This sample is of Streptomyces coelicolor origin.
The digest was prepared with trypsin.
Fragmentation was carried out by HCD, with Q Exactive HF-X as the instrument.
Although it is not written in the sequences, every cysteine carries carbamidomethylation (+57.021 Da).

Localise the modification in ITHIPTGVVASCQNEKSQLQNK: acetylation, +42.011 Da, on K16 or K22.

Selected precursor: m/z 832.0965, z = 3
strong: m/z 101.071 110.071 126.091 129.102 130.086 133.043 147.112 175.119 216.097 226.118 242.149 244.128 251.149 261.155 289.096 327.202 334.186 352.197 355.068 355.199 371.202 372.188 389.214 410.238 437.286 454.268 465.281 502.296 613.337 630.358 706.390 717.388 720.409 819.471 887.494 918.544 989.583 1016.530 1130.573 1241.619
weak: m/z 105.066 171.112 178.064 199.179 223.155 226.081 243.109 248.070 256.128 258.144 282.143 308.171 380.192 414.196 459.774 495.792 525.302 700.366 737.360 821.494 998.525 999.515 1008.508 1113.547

Result: site K16, ITHIPTGVVASCQNEK(+42.01)SQLQNK. The ion evidence from y2 at 261.155, y4 at 502.296 and y6 at 717.388 matches a modified K16 and not a modification on K22.

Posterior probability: 99%
Interpreted peaks: y1 (147.11) | y2 (261.16) | y3 (389.21) | y4 (502.30) | y5 (630.36) | y6 (717.39) | y7 (887.49) | y8 (1016.53) | y9 (1130.57) | b3 (352.20) | b4 (465.28) | b7 (720.41) | b8 (819.47) | b8^2+ (410.24) | b9 (918.54) | b9^2+ (459.77) | b10 (989.58) | y1-18 (129.10) | y1-17 (130.09) | y2-17 (244.13) | y3-18 (371.20) | y3-17 (372.19) | y5-17 (613.34) | y6-17 (700.37) | y8-18 (998.53) | y8-17 (999.52) | y9-17 (1113.55) | y10-17 (1241.62) | b3-18 (334.19) | a4 (437.29) | internal-VA (171.11) | internal-SQ (216.10) | internal-HI-28 (223.16) | internal-QL (242.15) | internal-QN (243.11) | internal-SC (248.07) | internal-HI (251.15) | internal-PTG (256.13) | internal-K(+42.01)S (258.14) | internal-CQ (289.10) | internal-GVVA (327.20) | internal-PTGV (355.20) | internal-NEK(+42.01) (414.20) | internal-PTGVV (454.27) | internal-PTGVVA (525.30) | Imm-Q (101.07) | Imm-H (110.07) | Imm-K(ac)-17 (126.09) | Imm-C(cam) (133.04)